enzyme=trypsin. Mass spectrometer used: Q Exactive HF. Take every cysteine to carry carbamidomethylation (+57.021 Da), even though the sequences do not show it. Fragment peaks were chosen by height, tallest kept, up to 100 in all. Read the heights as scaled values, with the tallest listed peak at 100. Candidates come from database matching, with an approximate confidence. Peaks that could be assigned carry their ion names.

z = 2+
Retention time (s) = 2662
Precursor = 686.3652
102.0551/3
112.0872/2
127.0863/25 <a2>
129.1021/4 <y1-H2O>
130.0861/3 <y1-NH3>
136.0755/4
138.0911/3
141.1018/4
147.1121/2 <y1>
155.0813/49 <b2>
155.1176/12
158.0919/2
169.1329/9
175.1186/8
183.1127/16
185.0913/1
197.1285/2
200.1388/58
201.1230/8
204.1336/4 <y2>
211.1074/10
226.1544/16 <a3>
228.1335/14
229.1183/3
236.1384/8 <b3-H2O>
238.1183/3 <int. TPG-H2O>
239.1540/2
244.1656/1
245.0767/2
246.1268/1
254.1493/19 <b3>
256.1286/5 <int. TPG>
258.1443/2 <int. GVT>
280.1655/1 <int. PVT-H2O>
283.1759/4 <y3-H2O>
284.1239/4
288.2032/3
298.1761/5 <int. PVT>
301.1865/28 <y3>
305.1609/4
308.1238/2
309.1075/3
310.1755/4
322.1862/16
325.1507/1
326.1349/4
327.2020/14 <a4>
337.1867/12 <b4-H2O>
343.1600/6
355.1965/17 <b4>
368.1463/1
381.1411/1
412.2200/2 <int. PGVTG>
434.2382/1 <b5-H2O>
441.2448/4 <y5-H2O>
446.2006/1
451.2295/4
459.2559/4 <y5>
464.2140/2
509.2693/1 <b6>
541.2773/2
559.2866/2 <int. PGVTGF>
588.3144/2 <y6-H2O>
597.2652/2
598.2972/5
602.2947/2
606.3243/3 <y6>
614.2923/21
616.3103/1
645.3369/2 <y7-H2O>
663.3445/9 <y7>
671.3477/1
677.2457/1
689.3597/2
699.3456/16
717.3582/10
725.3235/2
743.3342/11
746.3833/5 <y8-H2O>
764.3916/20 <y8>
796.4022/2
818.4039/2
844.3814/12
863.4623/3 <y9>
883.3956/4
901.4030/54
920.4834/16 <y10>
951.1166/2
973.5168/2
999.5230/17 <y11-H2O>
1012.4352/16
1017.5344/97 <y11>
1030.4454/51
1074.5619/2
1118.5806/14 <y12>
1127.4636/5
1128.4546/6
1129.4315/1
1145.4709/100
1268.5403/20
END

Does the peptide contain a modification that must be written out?
None.

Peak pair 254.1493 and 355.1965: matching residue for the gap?
The gap amounts to 101.0472; the matching residue is threonine (T) at residue mass 101.0477.

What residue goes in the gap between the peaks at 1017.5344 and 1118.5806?
Taking the difference yields 101.0462, in agreement with threonine (T), residue mass 101.0477.

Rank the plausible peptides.
GPVTPGVTGFGTPGK (very strong, 99%)
Apparently also in the isolation window: NLDEGTEYEFR, 2+, precursor 686.80. Ions: 175.1186: y1, 228.1335: b2, 322.1862: y2, 343.1600: b3, 451.2295: y3, 614.2923: y4, 743.3342: y5, 844.3814: y6, 901.4030: y7, 1030.4454: y8, 1145.4709: y9